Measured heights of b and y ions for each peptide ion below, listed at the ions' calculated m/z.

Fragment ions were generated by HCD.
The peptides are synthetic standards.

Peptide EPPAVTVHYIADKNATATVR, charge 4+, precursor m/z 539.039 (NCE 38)
175.12 32 (y1)
227.10 8 (b2)
274.19 5 (y2)
375.24 23 (y3)
430.75 22 (y8++)
446.27 56 (y4)
487.26 17 (y13+++)
488.26 11 (y9++)
523.78 21 (y10++)
547.32 98 (y5)
553.97 6 (y15+++)
554.30 5 (b10++)
580.33 23 (y11++)
586.99 9 (y16+++)
618.36 96 (y6)
643.02 11 (y18+++)
661.86 32 (y12++)
730.39 69 (y13++)
732.40 100 (y7)
768.40 13 (b14++)
779.92 17 (y14++)
830.44 35 (y15++)
831.44 13 (b8)
860.49 28 (y8)
879.98 24 (y16++)
915.50 20 (y17++)
975.52 23 (y9)
1046.56 40 (y10)
1159.64 32 (y11)
1322.71 23 (y12)

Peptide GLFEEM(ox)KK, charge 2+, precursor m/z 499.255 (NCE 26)
147.11 42 (y1)
171.11 100 (b2)
275.21 10 (y2)
318.18 28 (b3)
414.20 77 (y6++)
422.24 22 (y3)
551.29 48 (y4)
680.33 94 (y5)
827.40 80 (y6)

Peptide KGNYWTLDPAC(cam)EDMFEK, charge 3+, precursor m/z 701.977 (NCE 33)
147.11 47 (y1)
276.16 13 (y2)
300.17 12 (b3)
375.68 6 (b6++)
423.22 25 (y3)
463.23 14 (b4)
479.69 7 (y7++)
554.26 25 (y4)
563.73 68 (y9++)
649.31 29 (b5)
669.29 20 (y5)
750.36 46 (b6)
798.33 31 (y6)
863.44 23 (b7)
958.36 64 (y7)
978.47 100 (b8)
1029.40 30 (y8)
1126.45 44 (y9)
1241.48 5 (y10)

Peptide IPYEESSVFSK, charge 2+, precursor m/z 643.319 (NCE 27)
147.11 2 (y1)
211.14 7 (b2)
234.14 5 (y2)
374.21 1 (b3)
381.21 4 (y3)
480.28 1 (y4)
503.25 1 (b4)
538.25 3 (y9++)
567.31 1 (y5)
586.78 100 (y10++)
632.29 1 (b5)
654.35 4 (y6)
719.32 1 (b6)
783.39 6 (y7)
806.36 1 (b7)
905.43 1 (b8)
912.43 9 (y8)
1052.49 1 (b9)
1075.49 12 (y9)
1139.53 1 (b10)
1172.55 6 (y10)

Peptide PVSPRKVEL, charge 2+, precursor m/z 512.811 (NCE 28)
132.10 4 (y1)
197.13 32 (b2)
261.14 2 (y2)
284.16 15 (b3)
382.74 7 (b7++)
414.75 18 (y7++)
447.26 29 (b8++)
464.28 9 (y8++)
488.31 1 (y4)
665.41 4 (b6)
741.46 24 (y6)
764.48 9 (b7)
828.49 100 (y7)
893.52 2 (b8)
927.56 27 (y8)

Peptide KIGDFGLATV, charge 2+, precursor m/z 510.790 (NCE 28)
118.09 25 (y1)
219.13 92 (y2)
242.19 3 (b2)
290.17 8 (y3)
299.21 1 (b3)
366.21 2 (b7++)
401.73 5 (b8++)
414.23 7 (b4)
452.25 12 (b9++)
460.28 1 (y5)
618.32 15 (b6)
731.41 53 (b7)
802.45 100 (b8)
903.49 30 (b9)

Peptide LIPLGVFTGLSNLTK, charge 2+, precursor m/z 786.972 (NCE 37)
147.11 23 (y1)
227.18 27 (b2)
248.16 26 (y2)
361.24 10 (y3)
475.29 27 (y4)
562.32 51 (y5)
673.89 10 (y13++)
675.40 14 (y6)
732.43 56 (y7)
833.47 63 (y8)
980.54 100 (y9)
1079.61 15 (y10)
1136.63 86 (y11)
1249.72 36 (y12)
1346.77 33 (y13)